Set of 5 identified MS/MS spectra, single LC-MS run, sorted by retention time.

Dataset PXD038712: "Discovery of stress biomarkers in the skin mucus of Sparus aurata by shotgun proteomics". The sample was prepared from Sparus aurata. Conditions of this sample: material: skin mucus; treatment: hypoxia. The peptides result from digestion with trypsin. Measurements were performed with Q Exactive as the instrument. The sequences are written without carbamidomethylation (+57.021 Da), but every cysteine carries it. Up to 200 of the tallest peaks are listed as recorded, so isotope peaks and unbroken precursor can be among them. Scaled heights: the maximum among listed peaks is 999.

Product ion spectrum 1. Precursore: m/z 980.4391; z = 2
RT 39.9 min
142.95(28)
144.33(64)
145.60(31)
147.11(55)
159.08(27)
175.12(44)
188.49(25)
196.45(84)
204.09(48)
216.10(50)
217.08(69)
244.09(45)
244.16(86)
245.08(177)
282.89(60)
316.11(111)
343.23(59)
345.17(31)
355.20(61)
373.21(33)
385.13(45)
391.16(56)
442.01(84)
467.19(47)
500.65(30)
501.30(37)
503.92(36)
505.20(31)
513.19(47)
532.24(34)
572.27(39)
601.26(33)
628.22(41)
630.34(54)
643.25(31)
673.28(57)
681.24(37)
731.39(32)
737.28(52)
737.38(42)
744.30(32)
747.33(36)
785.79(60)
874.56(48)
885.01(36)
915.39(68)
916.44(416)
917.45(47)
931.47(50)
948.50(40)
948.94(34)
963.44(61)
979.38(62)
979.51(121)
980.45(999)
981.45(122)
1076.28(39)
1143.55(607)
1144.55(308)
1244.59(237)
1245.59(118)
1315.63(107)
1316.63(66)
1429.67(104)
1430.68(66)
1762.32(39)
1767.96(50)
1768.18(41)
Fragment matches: y(1) +K (147.11), y(3) +PV (343.23), y(5) +AS (501.30), y(6) +E (630.34), y(7) +T (731.39), y(9) +AE (931.47), y(11) +PD (1143.55), y(11)(2+) (572.27), y(12) +T (1244.59), y(13) +A (1315.63), y(14) +N (1429.67), b(2) +DE (245.08), b(3) +A (316.11), b(4)-H2O (385.13), b(5)-H2O (513.19), b(6)-NH3 (628.22), a(2) (217.08), internal AS (159.08), internal SQ (216.10), internal ASPV (355.20), internal PDAETE (643.25), y(11) isotope (1144.55), y(12) isotope (1245.59), y(13) isotope (1316.63), y(14) isotope (1430.68)
Candidates, best first:
1. DEASQNATPDAETEASPVK, 98%
Theoretical neutral mass: 1958.8705 Da | Source protein: PDS5 cohesin associated factor A (PDS5A, A0A671TFZ7) | Residues the ladder does not order: D1-E2, S4-Q5, P9-D10, A11-E12, A15-S16, P17-V18

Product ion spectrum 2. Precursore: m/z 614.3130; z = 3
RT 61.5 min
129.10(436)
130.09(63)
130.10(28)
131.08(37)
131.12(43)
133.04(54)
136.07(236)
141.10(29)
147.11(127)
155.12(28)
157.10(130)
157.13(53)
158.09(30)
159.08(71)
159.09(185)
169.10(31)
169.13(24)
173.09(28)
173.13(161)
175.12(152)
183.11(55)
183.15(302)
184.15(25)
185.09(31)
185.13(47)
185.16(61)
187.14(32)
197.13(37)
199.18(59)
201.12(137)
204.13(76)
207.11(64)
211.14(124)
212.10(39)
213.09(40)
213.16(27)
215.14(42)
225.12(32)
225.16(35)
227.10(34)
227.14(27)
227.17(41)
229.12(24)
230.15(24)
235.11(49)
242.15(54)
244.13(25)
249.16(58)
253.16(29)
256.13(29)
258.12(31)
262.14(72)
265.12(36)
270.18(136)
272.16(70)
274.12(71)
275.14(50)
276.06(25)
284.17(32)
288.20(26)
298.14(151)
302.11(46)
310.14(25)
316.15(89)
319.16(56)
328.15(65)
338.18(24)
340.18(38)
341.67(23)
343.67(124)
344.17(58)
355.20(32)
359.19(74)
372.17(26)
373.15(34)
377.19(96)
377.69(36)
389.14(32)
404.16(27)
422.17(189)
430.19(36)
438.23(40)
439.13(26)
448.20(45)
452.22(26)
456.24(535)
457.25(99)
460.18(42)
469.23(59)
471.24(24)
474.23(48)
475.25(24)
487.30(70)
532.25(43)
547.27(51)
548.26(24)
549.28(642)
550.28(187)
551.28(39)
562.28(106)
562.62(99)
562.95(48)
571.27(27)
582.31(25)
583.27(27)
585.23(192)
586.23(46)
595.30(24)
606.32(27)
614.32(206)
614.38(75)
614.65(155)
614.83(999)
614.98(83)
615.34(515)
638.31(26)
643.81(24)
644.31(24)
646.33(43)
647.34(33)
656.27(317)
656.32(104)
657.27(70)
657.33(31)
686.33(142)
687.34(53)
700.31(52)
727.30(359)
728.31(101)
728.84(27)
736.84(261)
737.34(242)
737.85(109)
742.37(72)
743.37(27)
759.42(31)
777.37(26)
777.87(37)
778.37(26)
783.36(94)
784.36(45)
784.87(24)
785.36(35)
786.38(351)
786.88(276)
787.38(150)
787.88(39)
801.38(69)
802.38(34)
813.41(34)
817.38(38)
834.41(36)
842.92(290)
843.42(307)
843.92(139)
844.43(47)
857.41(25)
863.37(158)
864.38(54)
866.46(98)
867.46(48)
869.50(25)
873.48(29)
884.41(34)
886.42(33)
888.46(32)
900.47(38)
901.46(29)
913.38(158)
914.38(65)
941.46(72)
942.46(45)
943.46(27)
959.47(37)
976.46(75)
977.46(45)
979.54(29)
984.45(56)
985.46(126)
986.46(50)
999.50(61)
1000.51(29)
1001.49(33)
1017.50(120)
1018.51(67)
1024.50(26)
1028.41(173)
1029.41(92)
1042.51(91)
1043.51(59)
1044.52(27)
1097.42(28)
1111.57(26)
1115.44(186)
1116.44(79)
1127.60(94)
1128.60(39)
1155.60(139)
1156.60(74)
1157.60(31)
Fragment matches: y(1) +R (175.12), y(2) +Y (338.18), y(3) +N (452.22), y(4) +P (549.28), y(4)(2+) (275.14), y(5) +H (686.33), y(5)(2+) (343.67), y(7) +TI (900.47), y(10)(2+) +RDD (643.81), y(12)(2+) +GE (736.84), y(13)(2+) +V (786.38), y(14)(2+) +L (842.92), y(14)(3+) (562.28), y(15)(3+) +V (595.30), b(2) +GV (157.10), b(3) +L (270.18), b(9) (941.46), b(10) +T (1042.51), b(11) +I (1155.60), y(1)-NH3 (158.09), y(4)-NH3 (532.25), y(13)-H2O(2+) (777.37), y(13)-NH3(2+) (777.87), y(14)-NH3(2+) (834.41), b(10)-H2O (1024.50), a(2) (129.10), a(11) (1127.60), parent(3+) (614.32), immonium Y (136.07), a(2) isotope (130.10), y(5)(2+) isotope (344.17), y(4) isotope (550.28), y(4) 2nd isotope (551.28), y(14)(3+) isotope (562.62), y(14)(3+) 2nd isotope (562.95), parent(3+) isotope (614.65), parent(3+) 2nd isotope (614.98), y(10)(2+) isotope (644.31), y(5) isotope (687.34), y(12)(2+) isotope (737.34), y(12)(2+) 2nd isotope (737.85), y(13)-NH3(2+) isotope (778.37), y(13)(2+) isotope (786.88), y(13)(2+) 2nd isotope (787.38), y(13)(2+) 3rd isotope (787.88), y(14)(2+) isotope (843.42), y(14)(2+) 2nd isotope (843.92), y(14)(2+) 3rd isotope (844.43), y(7) isotope (901.46), b(9) isotope (942.46), b(9) 2nd isotope (943.46), b(10) isotope (1043.51), b(10) 2nd isotope (1044.52), a(11) isotope (1128.60), b(11) isotope (1156.60), b(11) 2nd isotope (1157.60)
Candidates, best first:
1. GVLVGERDDTIHPNYR, 99%
Theoretical neutral mass: 1839.9228 Da | Source protein: Calpastatin (cast, A0A671UB59) | Residues the ladder does not order: G5-E6, R7-D9

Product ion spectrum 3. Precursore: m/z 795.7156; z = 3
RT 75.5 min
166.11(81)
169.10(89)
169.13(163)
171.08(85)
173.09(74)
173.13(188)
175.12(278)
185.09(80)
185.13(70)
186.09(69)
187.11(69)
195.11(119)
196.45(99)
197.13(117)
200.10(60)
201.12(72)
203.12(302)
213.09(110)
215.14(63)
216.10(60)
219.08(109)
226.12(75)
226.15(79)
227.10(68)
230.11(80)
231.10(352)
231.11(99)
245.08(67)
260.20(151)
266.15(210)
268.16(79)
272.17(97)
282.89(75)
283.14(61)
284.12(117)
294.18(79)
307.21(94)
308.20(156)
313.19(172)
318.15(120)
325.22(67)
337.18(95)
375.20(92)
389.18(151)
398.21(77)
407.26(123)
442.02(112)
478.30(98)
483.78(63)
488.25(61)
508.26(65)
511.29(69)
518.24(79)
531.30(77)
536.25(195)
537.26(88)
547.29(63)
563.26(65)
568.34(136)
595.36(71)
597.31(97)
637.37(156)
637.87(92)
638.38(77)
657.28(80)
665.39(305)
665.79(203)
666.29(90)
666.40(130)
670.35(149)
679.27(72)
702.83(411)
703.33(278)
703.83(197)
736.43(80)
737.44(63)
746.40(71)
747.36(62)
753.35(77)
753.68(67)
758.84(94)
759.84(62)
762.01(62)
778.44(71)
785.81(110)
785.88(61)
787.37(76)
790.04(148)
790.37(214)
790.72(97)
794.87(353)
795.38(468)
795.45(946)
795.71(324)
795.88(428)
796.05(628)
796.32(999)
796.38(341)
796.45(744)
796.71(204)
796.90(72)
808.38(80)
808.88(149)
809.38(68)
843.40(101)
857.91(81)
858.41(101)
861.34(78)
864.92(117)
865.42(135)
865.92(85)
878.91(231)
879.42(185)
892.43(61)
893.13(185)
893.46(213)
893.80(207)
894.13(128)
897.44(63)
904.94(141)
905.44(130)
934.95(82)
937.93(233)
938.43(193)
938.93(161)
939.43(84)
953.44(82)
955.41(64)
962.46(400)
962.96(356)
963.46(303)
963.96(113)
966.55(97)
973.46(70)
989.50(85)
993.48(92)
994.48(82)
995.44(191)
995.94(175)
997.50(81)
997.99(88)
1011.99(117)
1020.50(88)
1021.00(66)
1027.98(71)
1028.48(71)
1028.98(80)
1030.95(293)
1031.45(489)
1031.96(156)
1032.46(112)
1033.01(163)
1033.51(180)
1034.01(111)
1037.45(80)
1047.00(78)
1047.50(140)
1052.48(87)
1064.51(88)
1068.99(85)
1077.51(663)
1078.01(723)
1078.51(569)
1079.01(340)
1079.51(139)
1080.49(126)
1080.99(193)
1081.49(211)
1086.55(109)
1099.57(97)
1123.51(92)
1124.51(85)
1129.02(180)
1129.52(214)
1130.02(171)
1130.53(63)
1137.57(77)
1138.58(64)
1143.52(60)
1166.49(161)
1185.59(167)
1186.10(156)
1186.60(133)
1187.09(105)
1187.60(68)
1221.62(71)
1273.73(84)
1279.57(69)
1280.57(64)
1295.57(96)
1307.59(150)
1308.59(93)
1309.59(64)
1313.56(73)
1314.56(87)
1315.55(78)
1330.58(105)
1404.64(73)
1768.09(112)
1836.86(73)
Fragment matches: y(1) +R (175.12), y(2)(2+) +R (166.11), y(4) +AE (531.30), y(4)(2+) (266.15), y(10) (1330.58), y(10)(2+) (665.79), y(12)(2+) +SV (758.84), y(13)(2+) +V (808.38), y(14)(2+) +V (857.91), y(15)(2+) +C (937.93), y(16)(2+) +D (995.44), y(17)(2+) +A (1030.95), y(18)(2+) +V (1080.49), y(19)(2+) +P (1129.02), b(2) +KP (226.15), b(3) +V (325.22), b(5) +AD (511.29), y(10)-NH3 (1313.56), y(10)-NH3(2+) (657.28), b(3)-H2O (307.21), b(3)-NH3 (308.20), parent-NH3(3+) (790.04), parent(3+) (795.71), internal PVA (268.16), y(10)(2+) isotope (666.29), parent-NH3(3+) isotope (790.37), parent-NH3(3+) 2nd isotope (790.72), parent(3+) isotope (796.05), parent(3+) 2nd isotope (796.38), parent(3+) 3rd isotope (796.71), y(13)(2+) isotope (808.88), y(13)(2+) 2nd isotope (809.38), y(14)(2+) isotope (858.41), y(15)(2+) isotope (938.43), y(15)(2+) 2nd isotope (938.93), y(15)(2+) 3rd isotope (939.43), y(16)(2+) isotope (995.94), y(17)(2+) isotope (1031.45), y(17)(2+) 2nd isotope (1031.96), y(17)(2+) 3rd isotope (1032.46), y(18)(2+) isotope (1080.99), y(18)(2+) 2nd isotope (1081.49), y(19)(2+) isotope (1129.52), y(19)(2+) 2nd isotope (1130.02), y(19)(2+) 3rd isotope (1130.53), y(10)-NH3 isotope (1314.56), y(10)-NH3 2nd isotope (1315.55)
Candidates, best first:
1. KPVADCVVSVPCYYTDAERR, 99%
Theoretical neutral mass: 2384.1253 Da | Source protein: Heat shock protein 4b (HSPA4, A0A671WZR4) | Residues the ladder does not order: S9-V10, P11-D16, A17-E18

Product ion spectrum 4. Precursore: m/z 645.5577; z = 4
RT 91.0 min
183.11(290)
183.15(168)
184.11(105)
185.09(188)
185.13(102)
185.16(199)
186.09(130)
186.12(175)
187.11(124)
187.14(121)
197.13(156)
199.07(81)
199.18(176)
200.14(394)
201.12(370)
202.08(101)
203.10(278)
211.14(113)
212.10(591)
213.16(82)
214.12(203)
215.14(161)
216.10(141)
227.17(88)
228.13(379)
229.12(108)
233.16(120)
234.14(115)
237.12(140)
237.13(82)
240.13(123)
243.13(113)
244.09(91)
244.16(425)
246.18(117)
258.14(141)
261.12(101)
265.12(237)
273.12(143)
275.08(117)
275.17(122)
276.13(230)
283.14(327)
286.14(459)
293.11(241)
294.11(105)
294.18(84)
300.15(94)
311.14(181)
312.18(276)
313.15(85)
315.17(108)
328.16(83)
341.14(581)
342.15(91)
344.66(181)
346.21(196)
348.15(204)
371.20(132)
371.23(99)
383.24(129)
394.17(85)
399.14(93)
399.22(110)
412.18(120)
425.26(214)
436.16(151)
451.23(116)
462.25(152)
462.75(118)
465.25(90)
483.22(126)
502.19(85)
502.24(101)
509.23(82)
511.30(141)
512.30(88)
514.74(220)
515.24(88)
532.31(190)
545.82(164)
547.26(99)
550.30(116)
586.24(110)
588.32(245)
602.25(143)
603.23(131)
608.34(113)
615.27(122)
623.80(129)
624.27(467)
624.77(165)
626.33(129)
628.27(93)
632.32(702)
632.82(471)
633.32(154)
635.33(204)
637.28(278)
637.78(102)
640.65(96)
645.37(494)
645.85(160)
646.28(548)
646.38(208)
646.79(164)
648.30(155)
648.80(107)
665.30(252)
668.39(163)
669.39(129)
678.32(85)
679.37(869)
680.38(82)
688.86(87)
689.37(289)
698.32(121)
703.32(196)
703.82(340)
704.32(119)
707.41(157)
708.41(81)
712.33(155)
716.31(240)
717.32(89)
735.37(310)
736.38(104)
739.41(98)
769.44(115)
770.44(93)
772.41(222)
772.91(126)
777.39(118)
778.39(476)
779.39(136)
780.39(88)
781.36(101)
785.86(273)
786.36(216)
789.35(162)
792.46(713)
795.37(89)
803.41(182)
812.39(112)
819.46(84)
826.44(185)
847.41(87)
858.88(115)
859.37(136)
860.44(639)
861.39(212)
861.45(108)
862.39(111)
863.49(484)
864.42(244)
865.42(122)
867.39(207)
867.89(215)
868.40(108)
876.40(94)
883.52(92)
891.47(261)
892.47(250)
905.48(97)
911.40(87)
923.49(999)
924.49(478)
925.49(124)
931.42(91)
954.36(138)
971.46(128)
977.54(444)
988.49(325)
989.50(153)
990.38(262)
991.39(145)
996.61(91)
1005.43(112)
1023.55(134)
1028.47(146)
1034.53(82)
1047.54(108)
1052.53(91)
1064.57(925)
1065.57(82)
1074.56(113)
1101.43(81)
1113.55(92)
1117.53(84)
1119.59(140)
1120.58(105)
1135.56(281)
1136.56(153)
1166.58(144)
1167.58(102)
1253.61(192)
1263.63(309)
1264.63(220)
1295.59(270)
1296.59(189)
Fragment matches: y(2) +VK (246.18), y(3) +H (383.24), y(4) +Q (511.30), y(6) +LD (739.41), y(7) +S (826.44), y(8) +P (923.49), y(8)(2+) (462.25), y(9) +E (1052.53), y(10) +N (1166.58), y(11) +P (1263.63), y(11)(2+) (632.32), y(12)(2+) +L (688.86), b(4) (502.19), b(5) +T (603.23), b(6) +L (716.31), b(8) +CN (990.38), b(10)(2+) +VN (602.25), y(8)-H2O (905.48), y(9)-H2O (1034.53), y(11)-NH3(2+) (623.80), b(5)-H2O(2+) (293.11), b(12)-H2O(2+) (698.32), y(8)(2+) isotope (462.75), y(4) isotope (512.30), y(11)(2+) isotope (632.82), y(11)(2+) 2nd isotope (633.32), y(8) isotope (924.49), y(8) 2nd isotope (925.49), b(8) isotope (991.39), y(10) isotope (1167.58), y(11) isotope (1264.63)
Candidates, best first:
1. GFHCTLCNVNLPNEPSLDQHVK, 99%
Theoretical neutral mass: 2578.2057 Da | Source protein: Speckle targeted PIP5K1A-regulated poly(A) polymerase (tut1, A0A671VEW4) | Residues the ladder does not order: G1-C4, C7-N8, V9-N10, L17-D18, V21-K22
Probable co-eluting peptide: TTYFQCFQGNTYLHR (3+, m/z 645.97): b(2) (203.10), y(2) (312.18), y(3) (425.26), y(4) (588.32), y(5) (689.37), y(6) (803.41), y(7) (860.44), y(8) (988.49), y(9) (1135.56), y(10) (1295.59)

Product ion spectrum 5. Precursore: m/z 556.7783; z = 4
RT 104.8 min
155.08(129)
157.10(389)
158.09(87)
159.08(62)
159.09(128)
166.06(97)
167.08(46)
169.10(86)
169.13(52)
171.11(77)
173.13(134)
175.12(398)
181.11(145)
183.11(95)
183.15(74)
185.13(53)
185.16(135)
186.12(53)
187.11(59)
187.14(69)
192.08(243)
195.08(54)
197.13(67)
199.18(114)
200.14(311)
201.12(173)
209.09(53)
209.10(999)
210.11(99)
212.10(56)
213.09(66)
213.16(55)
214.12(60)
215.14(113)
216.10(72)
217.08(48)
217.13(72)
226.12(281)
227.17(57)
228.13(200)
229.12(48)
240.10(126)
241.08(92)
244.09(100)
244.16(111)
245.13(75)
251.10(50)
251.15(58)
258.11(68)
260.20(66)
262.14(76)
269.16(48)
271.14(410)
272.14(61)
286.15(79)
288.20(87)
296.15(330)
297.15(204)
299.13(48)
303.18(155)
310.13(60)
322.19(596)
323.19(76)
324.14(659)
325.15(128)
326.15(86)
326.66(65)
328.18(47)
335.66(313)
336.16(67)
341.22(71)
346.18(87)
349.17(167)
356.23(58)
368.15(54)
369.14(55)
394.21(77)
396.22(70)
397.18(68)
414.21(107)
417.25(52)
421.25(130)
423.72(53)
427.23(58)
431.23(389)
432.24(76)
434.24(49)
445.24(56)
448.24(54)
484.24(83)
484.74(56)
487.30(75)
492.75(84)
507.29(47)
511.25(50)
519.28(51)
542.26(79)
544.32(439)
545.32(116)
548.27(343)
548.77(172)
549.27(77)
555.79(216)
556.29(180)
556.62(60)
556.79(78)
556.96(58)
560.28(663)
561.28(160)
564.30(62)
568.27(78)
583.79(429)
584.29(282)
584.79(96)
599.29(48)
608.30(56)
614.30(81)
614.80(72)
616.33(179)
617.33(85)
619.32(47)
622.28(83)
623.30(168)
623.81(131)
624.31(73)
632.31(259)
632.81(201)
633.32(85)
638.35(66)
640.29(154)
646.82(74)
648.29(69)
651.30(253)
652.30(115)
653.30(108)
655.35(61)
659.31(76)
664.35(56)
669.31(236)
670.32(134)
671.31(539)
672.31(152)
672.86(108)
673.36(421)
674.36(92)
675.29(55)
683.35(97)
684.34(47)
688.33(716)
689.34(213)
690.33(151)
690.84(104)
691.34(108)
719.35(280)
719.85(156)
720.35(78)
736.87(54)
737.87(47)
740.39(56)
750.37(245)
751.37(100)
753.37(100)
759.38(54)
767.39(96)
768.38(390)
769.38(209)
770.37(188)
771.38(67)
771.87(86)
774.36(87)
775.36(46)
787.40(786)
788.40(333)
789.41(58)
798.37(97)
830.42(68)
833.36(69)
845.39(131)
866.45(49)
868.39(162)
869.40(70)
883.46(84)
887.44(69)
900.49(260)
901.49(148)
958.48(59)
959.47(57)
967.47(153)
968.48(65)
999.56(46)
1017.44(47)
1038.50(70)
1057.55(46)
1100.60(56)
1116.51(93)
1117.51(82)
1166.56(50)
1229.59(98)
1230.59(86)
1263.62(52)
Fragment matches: y(1) +R (175.12), y(2) +Q (303.18), y(3) +Q (431.23), y(4) +E (560.28), y(5) +Q (688.33), y(6) +V (787.40), y(6)(2+) (394.21), b(2) +AH (209.10), b(3) +I (322.19), b(4) +V (421.25), b(6) +FD (683.35), b(7) +F (830.42), b(8) +H (967.47), b(8)(2+) (484.24), b(9)(2+) +Q (548.27), b(10) +A (1166.56), b(10)(2+) (583.79), b(13)(2+) +VDG (719.35), y(1)-NH3 (158.09), y(2)-NH3 (286.15), y(3)-NH3 (414.21), y(4)-H2O (542.26), y(5)-NH3 (671.31), y(5)-H2O(2+) (335.66), y(6)-NH3 (770.37), a(2) (181.11), internal GV (157.10), internal AV (171.11), internal IV-CO (185.16), internal VQ-CO (200.14), internal IV (213.16), internal VQ (228.13), internal QE-H2O (240.10), internal HI (251.15), internal QE (258.11), b(2) isotope (210.11), b(3) isotope (323.19), y(5)-H2O(2+) isotope (336.16), y(3) isotope (432.24), b(8)(2+) isotope (484.74), b(9)(2+) isotope (548.77), b(9)(2+) 2nd isotope (549.27), y(4) isotope (561.28), b(10)(2+) isotope (584.29), b(10)(2+) 2nd isotope (584.79), y(5)-NH3 isotope (672.31), y(5) isotope (689.34), y(5) 2nd isotope (690.33), y(5) 3rd isotope (691.34), b(13)(2+) isotope (719.85), b(13)(2+) 2nd isotope (720.35), y(6)-NH3 isotope (771.38), y(6) isotope (788.40), y(6) 2nd isotope (789.41), b(8) isotope (968.48)
Candidates, best first:
1. AHIVFDFHQAVDGVQEQQR, 99%
Theoretical neutral mass: 2223.0821 Da | Source protein: Adenylosuccinate synthetase isozyme 2 (ADSS2, A0A671YIF1) | Residues the ladder does not order: A1-H2, F5-D6, V11-G13
Probable co-eluting peptide: HWPFTVINEGSRPK (3+, m/z 556.63): y(2) (244.16), b(2) (324.14), y(4) (487.30), y(5) (544.32), b(4) (568.27), b(5) (669.31), y(6) (673.36), b(6) (768.38), y(8) (900.49), y(9) (999.56), y(10) (1100.60)